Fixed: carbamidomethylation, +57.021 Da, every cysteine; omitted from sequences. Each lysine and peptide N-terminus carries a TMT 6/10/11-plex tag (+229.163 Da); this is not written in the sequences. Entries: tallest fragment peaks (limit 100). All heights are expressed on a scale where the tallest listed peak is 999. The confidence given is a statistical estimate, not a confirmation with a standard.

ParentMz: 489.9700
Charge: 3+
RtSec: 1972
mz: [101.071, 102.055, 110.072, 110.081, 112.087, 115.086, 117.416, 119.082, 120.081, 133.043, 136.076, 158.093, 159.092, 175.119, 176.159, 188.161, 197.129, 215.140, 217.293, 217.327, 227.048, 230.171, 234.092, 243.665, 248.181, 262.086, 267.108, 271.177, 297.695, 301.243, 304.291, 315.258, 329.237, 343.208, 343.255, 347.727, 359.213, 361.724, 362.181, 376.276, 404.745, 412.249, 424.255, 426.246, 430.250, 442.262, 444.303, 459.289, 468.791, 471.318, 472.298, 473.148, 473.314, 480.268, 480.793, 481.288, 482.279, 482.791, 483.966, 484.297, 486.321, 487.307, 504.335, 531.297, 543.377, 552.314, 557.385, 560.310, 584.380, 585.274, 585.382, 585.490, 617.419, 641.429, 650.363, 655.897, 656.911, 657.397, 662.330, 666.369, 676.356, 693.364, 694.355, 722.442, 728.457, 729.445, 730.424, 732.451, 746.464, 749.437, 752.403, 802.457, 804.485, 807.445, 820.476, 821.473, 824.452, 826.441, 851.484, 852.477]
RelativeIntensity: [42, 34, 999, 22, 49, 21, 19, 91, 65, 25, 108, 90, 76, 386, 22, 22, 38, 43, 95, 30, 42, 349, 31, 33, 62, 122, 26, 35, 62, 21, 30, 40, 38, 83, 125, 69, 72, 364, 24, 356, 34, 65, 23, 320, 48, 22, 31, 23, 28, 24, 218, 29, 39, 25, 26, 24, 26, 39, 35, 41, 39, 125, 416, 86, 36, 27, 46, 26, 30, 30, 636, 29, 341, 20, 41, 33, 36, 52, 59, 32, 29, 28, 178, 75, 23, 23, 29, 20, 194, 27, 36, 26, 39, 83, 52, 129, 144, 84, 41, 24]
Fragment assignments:
y1: 376.276
y2: 504.335
y3: 617.419
y4: 746.464
y5(2+): 442.262
b1: 359.213
b2: 472.298
b3: 585.382
b4: 722.442
b4(2+): 361.724
b5: 851.484
b5(2+): 426.246
b6(2+): 482.791
y2-H2O: 486.321
y2-NH3: 487.307
y4-H2O: 728.457
a2: 444.303
a3: 557.385
prec-H2O(3+): 483.966
prec-NH3(3+): 484.297
internal-HE: 267.108
imm. Q: 101.071
imm. E: 102.055
imm. H: 110.072
cleaved tag: 230.171
Ranked matches:
#1 EILHEIQK, probability 0.99
Chemical formula: C61[13C]8H116N14[15N]2O18; Calculated monoisotopic mass: 1466.8863 Da; Matched intensity: 55%; Cleavages seen: 7 of 7; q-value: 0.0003; Protein match: eIF-2-alpha kinase GCN2 (Eif2ak4, D4A7V9); Observed mass: 1466.888 Da; Order not fixed by the main ion series: none

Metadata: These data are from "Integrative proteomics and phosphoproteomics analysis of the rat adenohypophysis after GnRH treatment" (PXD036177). Source species: Rattus norvegicus. Sample details: material: adenohypophysis; multiplexed conditions: negative control and GnRH (gonadorelin) treated. Protein digestion was performed with trypsin. MS/MS on Q Exactive HF, fragmentation by HCD.